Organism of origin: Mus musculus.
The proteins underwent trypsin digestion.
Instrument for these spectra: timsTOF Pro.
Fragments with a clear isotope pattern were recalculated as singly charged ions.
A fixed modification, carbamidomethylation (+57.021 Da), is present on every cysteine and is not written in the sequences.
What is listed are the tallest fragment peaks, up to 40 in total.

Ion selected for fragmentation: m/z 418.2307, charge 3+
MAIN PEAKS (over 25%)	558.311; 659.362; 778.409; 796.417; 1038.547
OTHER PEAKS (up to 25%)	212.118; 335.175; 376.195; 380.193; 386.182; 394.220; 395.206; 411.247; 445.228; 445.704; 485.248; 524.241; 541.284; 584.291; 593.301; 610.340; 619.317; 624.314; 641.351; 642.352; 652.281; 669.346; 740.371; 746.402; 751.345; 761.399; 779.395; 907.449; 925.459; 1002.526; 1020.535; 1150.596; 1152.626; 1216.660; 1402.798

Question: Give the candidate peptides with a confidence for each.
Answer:
1. TILEHTFHVR: very strong

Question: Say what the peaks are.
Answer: int. LEH at 380.19; int. HTF at 386.18; y3-NH3 at 394.22; y3 at 411.25; int. TFHV at 485.25; y4-NH3 at 541.28; y4 at 558.31; y5-H2O at 641.35; y5 at 659.36; y6-H2O at 778.41; y6-NH3 at 779.40; y6 at 796.42; y7-H2O at 907.45; y7 at 925.46; y8-H2O at 1020.54; y8 at 1038.55

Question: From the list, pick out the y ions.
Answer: y3, y4, y5, y6, y7 and y8.